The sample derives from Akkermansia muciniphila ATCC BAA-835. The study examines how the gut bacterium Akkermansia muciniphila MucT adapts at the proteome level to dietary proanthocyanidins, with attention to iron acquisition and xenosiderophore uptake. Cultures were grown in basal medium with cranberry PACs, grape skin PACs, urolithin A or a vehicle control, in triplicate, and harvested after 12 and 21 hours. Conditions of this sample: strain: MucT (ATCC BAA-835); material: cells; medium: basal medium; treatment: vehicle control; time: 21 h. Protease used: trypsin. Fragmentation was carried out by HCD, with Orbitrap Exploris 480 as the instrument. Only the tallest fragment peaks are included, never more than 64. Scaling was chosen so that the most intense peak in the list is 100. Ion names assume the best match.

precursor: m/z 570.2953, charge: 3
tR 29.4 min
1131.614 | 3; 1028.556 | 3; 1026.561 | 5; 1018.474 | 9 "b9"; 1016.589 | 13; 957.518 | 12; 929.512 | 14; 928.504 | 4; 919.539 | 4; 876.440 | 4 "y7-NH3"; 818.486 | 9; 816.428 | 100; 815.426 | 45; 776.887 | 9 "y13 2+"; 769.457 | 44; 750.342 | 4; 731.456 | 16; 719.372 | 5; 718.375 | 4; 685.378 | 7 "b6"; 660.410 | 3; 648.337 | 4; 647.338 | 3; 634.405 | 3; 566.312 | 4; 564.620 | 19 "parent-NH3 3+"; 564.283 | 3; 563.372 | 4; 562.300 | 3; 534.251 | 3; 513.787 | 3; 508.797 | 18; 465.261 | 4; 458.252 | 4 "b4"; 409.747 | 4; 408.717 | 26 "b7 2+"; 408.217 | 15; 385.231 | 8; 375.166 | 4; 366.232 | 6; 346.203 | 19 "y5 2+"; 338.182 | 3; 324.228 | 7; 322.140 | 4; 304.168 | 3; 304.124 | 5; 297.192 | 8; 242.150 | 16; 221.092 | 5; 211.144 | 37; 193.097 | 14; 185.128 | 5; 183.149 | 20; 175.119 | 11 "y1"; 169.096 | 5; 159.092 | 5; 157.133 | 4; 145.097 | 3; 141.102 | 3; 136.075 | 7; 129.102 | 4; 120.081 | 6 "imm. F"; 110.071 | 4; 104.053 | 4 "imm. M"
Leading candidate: RGPFLNMSDFVNRR
Estimated confidence: 0.90
Modified residues: none | Molecular formula: C74H117N25O20S | Mass error: +0.8 ppm | Matched intensity: 18% | Bonds covered: 6 of 13
Probably mixed in: LPIPALTEER, charge 2, m/z 569.83; its peaks: b2 211.144, b3 324.228, y4 534.251, y5 647.338, y6 718.375, y7 815.426, y8 928.504